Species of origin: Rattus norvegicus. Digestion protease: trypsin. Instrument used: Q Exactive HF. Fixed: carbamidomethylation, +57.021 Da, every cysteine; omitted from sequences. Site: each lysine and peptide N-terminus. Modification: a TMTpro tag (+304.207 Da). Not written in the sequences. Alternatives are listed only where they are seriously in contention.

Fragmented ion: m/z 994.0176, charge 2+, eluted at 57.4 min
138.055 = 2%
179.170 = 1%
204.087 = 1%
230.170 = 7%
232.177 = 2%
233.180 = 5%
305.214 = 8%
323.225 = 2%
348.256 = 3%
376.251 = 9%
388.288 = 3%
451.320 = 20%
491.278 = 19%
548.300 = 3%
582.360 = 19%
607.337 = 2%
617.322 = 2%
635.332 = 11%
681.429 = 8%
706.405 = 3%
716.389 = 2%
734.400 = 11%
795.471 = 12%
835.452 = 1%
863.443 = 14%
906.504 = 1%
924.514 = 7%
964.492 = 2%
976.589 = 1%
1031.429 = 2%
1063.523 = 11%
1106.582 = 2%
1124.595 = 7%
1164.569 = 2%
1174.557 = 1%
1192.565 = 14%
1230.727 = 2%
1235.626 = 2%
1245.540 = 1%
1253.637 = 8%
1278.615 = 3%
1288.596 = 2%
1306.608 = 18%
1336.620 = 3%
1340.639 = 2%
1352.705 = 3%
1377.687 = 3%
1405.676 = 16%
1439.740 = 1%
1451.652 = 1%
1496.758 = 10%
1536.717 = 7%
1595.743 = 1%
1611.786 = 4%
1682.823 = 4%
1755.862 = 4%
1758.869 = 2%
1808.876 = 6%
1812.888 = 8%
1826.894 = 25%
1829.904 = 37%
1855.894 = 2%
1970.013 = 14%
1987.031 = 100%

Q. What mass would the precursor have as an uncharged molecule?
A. 1986.021 Da, found by subtracting 1.00728 from the m/z and multiplying the difference by 2.

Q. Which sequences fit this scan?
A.
  ADGSVEEAENVMK (high)

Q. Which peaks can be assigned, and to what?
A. 305.214 is tag ion, 348.256 is a1, 376.251 is b1, 451.320 is y1, 491.278 is b2, 548.300 is b3, 582.360 is y2, 607.337 is a4, 617.322 is b4-H2O, 635.332 is b4, 681.429 is y3, 706.405 is a5, 716.389 is b5-H2O, 734.400 is b5, 795.471 is y4, 835.452 is a6, 863.443 is b6, 906.504 is y5-H2O, 924.514 is y5, 1063.523 is b8, 1106.582 is y7-H2O, 1124.595 is y7, 1164.569 is a9, 1174.557 is b9-H2O, 1192.565 is b9, 1235.626 is y8-H2O, 1253.637 is y8, 1278.615 is a10, 1288.596 is b10-H2O, 1306.608 is b10, 1352.705 is y9, 1377.687 is a11, 1405.676 is b11, 1439.740 is y10, 1496.758 is y11, 1536.717 is b12, 1611.786 is y12, 1987.031 is p

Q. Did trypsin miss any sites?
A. None.

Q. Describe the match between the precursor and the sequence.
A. The calculated m/z comes out at 994.0185, for an error of -0.9 ppm.

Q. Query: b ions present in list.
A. b1, b2, b3, b4, b5, b6, b8, b9, b10, b11 and b12.